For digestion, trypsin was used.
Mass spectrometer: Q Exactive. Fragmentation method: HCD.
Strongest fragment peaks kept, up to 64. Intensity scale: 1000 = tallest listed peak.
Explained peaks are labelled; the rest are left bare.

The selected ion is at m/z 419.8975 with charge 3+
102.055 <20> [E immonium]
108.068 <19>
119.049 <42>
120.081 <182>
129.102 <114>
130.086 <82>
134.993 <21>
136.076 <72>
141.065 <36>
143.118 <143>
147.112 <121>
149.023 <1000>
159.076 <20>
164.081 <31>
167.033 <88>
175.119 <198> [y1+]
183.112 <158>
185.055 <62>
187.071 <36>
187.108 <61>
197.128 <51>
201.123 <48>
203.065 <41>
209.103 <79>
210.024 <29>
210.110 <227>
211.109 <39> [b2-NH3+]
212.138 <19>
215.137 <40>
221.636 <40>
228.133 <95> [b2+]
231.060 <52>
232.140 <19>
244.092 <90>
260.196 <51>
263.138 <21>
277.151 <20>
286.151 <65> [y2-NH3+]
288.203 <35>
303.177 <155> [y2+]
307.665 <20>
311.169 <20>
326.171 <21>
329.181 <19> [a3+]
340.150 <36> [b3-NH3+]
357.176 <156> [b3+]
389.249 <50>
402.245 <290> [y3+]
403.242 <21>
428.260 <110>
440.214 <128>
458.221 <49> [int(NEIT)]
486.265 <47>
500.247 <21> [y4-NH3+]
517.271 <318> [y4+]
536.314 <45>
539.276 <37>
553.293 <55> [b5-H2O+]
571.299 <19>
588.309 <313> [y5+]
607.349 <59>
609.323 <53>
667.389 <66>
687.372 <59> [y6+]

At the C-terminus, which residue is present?
R = arginine.

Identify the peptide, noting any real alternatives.
INEITVADVQR [0.99]

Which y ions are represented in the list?
y1, y2, y3, y4, y5 and y6.

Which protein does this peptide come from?
Mitochondrial-processing peptidase subunit beta (mppB, Q4W6B5, Dictyostelium discoideum), residues 422 to 432; number of other genes with the same peptide: 1.